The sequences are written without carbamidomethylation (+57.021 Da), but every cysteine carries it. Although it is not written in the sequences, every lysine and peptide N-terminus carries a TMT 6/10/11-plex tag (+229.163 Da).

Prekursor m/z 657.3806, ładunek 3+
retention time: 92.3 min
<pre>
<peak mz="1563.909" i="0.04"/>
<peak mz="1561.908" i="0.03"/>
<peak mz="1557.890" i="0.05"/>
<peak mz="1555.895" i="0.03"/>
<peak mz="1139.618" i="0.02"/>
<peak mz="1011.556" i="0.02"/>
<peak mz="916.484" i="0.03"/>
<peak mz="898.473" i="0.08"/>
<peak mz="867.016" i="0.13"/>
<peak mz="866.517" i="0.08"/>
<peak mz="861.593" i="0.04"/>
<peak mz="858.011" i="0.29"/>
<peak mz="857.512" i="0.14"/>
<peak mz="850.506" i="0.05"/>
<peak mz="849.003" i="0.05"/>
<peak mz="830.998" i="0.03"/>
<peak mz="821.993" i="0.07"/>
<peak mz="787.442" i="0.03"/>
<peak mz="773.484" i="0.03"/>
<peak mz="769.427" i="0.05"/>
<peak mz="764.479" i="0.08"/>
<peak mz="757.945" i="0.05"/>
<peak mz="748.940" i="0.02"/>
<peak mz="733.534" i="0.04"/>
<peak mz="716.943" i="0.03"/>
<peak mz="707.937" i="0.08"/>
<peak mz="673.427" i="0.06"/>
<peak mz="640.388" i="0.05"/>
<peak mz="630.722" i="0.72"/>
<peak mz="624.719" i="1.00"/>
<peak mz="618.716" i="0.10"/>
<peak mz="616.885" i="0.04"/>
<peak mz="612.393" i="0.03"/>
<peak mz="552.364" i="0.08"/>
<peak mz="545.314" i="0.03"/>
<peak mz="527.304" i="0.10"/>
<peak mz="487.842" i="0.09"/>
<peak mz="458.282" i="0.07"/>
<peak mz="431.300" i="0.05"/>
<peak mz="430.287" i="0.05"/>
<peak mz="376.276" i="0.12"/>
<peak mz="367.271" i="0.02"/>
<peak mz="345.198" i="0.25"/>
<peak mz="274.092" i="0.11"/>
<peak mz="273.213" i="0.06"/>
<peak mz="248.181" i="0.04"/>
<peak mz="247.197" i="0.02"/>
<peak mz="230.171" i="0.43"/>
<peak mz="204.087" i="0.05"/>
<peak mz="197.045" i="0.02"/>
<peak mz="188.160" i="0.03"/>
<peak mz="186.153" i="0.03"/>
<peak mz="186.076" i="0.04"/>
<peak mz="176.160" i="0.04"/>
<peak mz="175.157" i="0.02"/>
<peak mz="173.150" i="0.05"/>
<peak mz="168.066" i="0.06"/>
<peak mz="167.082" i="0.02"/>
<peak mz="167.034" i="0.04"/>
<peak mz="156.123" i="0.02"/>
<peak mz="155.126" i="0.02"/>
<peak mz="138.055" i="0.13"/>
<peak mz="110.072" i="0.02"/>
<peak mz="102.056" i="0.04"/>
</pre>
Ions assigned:
376.28  y1 +K
733.53  y2 +K
367.27  y2 2+
861.59  y3 +Q
431.30  y3 2+
487.84  y4 2+ +I
552.36  y5 2+ +E
616.89  y6 2+ +E
673.43  y7 2+ +L
345.20  b1 +D
458.28  b2 +L
707.94  y8-H3PO4 2+
764.48  y9-H3PO4 2+
527.30  b3-H3PO4
640.39  b4-H3PO4
769.43  b5-H3PO4
898.47  b6-H3PO4
1011.56  b7-H3PO4
1139.62  b8-H3PO4
748.94  b9-H3PO4 2+
430.29  a2
624.72  prec-H3PO4 3+
102.06  imm E
230.17  cleaved tag
Candidate sequences:
1. DLS(ph)LEEIQKK: 99%
Mods: phosphorylation on S3; Calculated mass: 1969.1105 Da; Mass error: +4.8 ppm; Explained intensity: 50%; Neutral mass: 1969.120 Da

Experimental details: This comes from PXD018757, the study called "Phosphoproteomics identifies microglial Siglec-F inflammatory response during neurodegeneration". Sample organism: Mus musculus. Proteolysis: trypsin. Peptides were fragmented with HCD.